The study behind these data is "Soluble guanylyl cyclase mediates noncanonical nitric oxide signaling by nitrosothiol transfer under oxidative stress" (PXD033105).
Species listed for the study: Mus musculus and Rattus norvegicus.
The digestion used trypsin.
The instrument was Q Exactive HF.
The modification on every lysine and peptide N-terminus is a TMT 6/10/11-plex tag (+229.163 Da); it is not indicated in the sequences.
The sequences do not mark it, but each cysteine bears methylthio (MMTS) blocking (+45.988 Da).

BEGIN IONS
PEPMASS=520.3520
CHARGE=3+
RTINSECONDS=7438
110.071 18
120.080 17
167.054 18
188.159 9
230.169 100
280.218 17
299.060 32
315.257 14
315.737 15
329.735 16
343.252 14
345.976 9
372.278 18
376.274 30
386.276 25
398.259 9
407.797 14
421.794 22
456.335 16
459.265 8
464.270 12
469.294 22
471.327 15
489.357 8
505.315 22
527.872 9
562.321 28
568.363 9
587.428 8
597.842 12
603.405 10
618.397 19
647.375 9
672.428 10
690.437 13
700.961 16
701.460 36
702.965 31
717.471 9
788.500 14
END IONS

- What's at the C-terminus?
  That is lysine (K).

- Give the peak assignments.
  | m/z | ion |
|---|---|
| 376.274 | y1+ |
| 505.315 | y2+ |
| 618.397 | y3+ |
| 717.471 | y4+ |
| 788.500 | y5+ |
| 587.428 | b1+ |
| 329.735 | b2++ |
| 386.276 | b3++ |
| 421.794 | b4++ |
| 471.327 | b5++ |
| 527.872 | b6++ |
| 230.169 | cleaved tag |

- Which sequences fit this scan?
  KALAVLEK [good, 95%]

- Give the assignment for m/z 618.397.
  At m/z 618.397: y3+, corresponding to the last 3 residues (LEK), charge 1+.

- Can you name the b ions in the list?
  b1, b2, b3, b4, b5 and b6.

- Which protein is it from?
  Rho GTPase-activating protein 17 (Arhgap17, Q3UIA2, Mus musculus), residues 225 to 232; number of other genes with the same peptide: 3.

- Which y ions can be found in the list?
  y1, y2, y3, y4 and y5.